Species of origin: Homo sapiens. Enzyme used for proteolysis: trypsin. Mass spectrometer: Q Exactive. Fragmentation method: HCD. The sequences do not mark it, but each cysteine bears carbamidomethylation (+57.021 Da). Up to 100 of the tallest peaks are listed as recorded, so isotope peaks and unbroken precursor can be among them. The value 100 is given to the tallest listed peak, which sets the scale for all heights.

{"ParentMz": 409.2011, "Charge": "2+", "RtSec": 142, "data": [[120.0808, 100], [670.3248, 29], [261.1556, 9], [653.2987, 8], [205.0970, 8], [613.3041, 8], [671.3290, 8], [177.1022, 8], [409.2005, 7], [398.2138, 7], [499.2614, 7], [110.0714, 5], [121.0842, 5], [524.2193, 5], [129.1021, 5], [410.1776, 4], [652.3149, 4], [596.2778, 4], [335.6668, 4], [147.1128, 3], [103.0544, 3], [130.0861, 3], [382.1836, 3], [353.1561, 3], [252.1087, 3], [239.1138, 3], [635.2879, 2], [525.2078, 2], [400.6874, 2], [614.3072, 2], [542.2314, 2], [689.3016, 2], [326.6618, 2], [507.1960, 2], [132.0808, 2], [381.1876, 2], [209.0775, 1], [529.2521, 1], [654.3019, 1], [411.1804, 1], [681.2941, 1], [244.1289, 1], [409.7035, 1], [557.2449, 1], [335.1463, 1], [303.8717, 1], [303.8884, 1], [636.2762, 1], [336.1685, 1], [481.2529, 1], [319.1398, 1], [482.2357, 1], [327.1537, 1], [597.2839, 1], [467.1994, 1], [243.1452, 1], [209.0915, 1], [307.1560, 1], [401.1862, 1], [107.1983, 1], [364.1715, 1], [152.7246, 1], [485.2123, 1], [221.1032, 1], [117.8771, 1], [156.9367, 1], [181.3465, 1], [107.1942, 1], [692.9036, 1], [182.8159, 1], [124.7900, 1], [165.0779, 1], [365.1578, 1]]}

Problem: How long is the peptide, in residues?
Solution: It contains 7 residues.

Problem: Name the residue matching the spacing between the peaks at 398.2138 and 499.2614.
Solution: A difference of 101.0476 is observed; it matches threonine (T), residue mass 101.0477.

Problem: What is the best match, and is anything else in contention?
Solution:
#1 FGNTHNK (confidence 0.99)

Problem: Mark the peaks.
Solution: 110.0714 imm H, 120.0808 imm F, 121.0842 imm F M+1, 129.1021 y1-H2O, 130.0861 y1-NH3, 147.1128 y1, 177.1022 a2, 205.0970 b2, 221.1032 int(TH-H2O), 239.1138 int(TH), 243.1452 y2-H2O, 244.1289 y2-NH3, 252.1087 int(HN), 261.1556 y2, 307.1560 y5²⁺, 319.1398 b3, 326.6618 y6-H2O²⁺, 327.1537 y6-NH3²⁺, 335.1463 int(NTH-H2O), 335.6668 y6²⁺, 336.1685 y6²⁺ M+1, 353.1561 int(NTH), 381.1876 y3-NH3, 398.2138 y3, 400.6874 parent-NH3²⁺, 401.1862 parent-NH3²⁺ M+1, 409.2005 parent²⁺, 409.7035 parent²⁺ M+1, 410.1776 int(GNTH), 411.1804 int(GNTH) M+1, 467.1994 int(NTHN), 481.2529 y4-H2O, 482.2357 y4-NH3, 499.2614 y4, 529.2521 a5, 557.2449 b5, 596.2778 y5-NH3, 597.2839 y5-NH3 M+1, 613.3041 y5, 614.3072 y5 M+1, 652.3149 y6-H2O, 653.2987 y6-NH3, 654.3019 y6-NH3 M+1, 670.3248 y6, 671.3290 y6 M+1